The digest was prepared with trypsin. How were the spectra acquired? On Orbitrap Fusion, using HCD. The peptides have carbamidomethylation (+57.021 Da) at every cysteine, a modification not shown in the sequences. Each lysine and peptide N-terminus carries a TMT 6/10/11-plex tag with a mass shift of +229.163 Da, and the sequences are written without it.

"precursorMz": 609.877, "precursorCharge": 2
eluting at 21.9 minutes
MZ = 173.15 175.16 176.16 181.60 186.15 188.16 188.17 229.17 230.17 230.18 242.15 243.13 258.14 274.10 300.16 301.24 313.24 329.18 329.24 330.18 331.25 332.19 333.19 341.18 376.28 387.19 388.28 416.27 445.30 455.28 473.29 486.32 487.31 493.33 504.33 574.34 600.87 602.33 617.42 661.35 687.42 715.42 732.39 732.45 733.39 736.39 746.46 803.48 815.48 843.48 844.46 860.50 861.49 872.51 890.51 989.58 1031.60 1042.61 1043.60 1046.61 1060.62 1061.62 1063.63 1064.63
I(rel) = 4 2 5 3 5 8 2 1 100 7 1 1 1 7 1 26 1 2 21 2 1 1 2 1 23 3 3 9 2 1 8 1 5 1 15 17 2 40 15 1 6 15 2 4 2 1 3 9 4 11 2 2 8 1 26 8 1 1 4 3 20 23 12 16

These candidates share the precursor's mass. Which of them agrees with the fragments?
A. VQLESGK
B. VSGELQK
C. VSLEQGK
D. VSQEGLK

VSGELQK, candidate B. Count the b and y ions that match: 4 for A, 12 for B, 6 for C and 6 for D.

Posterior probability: 99%
Ion assignments:
intact tag: 230.17
b4: 602.33
a1: 301.24
y6: 890.51
y1: 376.28
b1: 329.24
a4: 574.34
b5: 715.42
y3: 617.42
y2: 504.33
b6: 843.48
b2: 416.27
y5: 803.48
b3: 473.29
internal SGE: 274.10
a5: 687.42
y2-NH3: 487.31
a6: 815.48
y4: 746.46
internal SGEL: 387.19
a2: 388.28
a3: 445.30
prec-H2O++: 600.87
internal LQ: 242.15
y6-H2O: 872.51
y2-H2O: 486.32
internal EL: 243.13
b3-H2O: 455.28
internal GEL: 300.16